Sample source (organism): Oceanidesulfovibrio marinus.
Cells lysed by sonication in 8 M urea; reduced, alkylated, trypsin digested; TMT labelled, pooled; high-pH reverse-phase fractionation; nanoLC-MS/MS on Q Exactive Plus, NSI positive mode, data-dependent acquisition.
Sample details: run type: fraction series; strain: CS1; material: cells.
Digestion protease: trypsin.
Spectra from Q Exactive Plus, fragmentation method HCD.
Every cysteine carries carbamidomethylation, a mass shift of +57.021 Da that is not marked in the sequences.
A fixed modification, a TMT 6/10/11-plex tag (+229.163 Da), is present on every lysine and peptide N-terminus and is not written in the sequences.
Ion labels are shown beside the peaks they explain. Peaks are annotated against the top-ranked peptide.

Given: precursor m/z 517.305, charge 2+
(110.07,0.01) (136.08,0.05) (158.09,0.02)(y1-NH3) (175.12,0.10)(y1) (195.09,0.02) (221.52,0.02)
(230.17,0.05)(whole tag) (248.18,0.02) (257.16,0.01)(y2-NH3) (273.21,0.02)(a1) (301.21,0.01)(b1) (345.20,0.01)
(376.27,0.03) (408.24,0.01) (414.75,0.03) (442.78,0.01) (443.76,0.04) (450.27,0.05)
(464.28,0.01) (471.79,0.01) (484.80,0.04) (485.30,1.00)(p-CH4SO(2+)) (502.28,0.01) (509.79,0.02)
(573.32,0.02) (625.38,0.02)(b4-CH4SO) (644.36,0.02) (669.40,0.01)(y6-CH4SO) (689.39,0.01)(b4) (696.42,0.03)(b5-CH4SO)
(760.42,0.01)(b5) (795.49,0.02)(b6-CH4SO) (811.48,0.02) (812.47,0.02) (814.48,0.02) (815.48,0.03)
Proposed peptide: AM[+15.9949]LQAVR, high, 90%
Modifications: oxidation on M2 | Theoretical neutral mass: 1032.5953 Da | Intensity explained: 72% | Backbone bonds with an ion: 4 of 6 | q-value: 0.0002 | Species: Oceanidesulfovibrio marinus | Measured neutral mass: 1032.595 Da